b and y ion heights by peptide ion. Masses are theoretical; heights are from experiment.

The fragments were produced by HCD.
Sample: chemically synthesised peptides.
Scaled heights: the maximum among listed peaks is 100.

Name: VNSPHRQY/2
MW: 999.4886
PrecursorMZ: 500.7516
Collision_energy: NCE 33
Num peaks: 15
182.081 2 y1
214.119 45 b2
301.151 12 b3
302.154 25 y4 2+
346.185 4 b6 2+
350.680 48 y5 2+
394.196 22 y6 2+
410.215 5 b7 2+
451.217 21 y7 2+
466.241 24 y3
603.300 33 y4
691.363 6 b6
700.353 100 y5
787.385 71 y6
901.427 36 y7

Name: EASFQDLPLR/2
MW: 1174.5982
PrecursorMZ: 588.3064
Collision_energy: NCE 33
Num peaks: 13
175.119 19 y1
201.087 19 b2
288.119 10 b3
288.203 6 y2
371.216 5 y6 2+
385.256 100 y3
444.751 4 y7 2+
498.340 76 y4
613.367 92 y5
741.425 81 y6
888.494 28 y7
975.526 43 y8
1046.563 3 y9

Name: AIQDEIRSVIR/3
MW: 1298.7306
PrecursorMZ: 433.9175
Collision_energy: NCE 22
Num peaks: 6
185.128 8 b2
372.248 2 y6 2+
436.769 2 y7 2+
494.283 13 y8 2+
558.312 100 y9 2+
614.854 3 y10 2+

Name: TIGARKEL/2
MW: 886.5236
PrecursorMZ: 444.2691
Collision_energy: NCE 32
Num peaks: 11
132.102 1 y1
215.139 6 b2
337.203 6 y6 2+
378.722 2 b7 2+
389.239 1 y3
393.745 7 y7 2+
545.341 1 y4
616.378 2 y5
627.394 2 b6
673.399 100 y6
786.483 4 y7

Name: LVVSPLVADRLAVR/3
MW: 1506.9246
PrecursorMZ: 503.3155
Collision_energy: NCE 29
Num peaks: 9
175.119 3 y1
213.160 26 b2
307.708 3 y5 2+
312.228 2 b3
555.343 17 y10 2+
598.859 30 y11 2+
614.410 1 y5
648.393 100 y12 2+
697.928 9 y13 2+

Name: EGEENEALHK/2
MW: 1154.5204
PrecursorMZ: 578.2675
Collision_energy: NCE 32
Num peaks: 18
147.113 46 y1
187.071 32 b2
284.172 100 y2
316.114 20 b3
356.193 5 y6 2+
397.256 32 y3
420.714 12 y7 2+
445.157 3 b4
468.293 56 y4
485.235 12 y8 2+
513.746 27 y9 2+
597.336 46 y5
688.242 2 b6
711.378 86 y6
840.421 59 y7
969.464 15 y8
1009.422 8 b9
1026.485 15 y9

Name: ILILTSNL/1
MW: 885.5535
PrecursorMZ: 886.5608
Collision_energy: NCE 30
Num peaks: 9
227.175 100 b2
246.145 10 y2
333.177 7 y3
340.259 76 b3
434.225 9 y4
453.344 11 b4
547.309 5 y5
554.391 7 b5
660.393 2 y6

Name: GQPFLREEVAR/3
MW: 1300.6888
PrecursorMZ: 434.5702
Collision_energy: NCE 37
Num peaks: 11
175.119 37 y1
186.087 24 b2
246.156 5 y2
345.224 12 y3
380.209 6 y6 2+
436.751 25 y7 2+
474.267 9 y4
510.285 56 y8 2+
558.812 100 y9 2+
603.310 15 y5
699.394 3 b6

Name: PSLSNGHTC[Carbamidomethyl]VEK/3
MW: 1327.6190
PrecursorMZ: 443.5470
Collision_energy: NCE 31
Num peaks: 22
147.113 100 y1
185.092 67 b2
276.155 40 y2
347.169 8 b7 2+
375.224 17 y3
387.184 33 y6 2+
397.693 5 b8 2+
415.695 18 y7 2+
472.716 29 y8 2+
477.709 38 b9 2+
516.232 96 y9 2+
527.243 7 b10 2+
535.254 33 y4
556.273 11 b6
572.774 45 y10 2+
591.764 7 b11 2+
616.290 81 y11 2+
636.302 85 y5
773.361 35 y6
830.383 48 y7
944.425 33 y8
1031.458 77 y9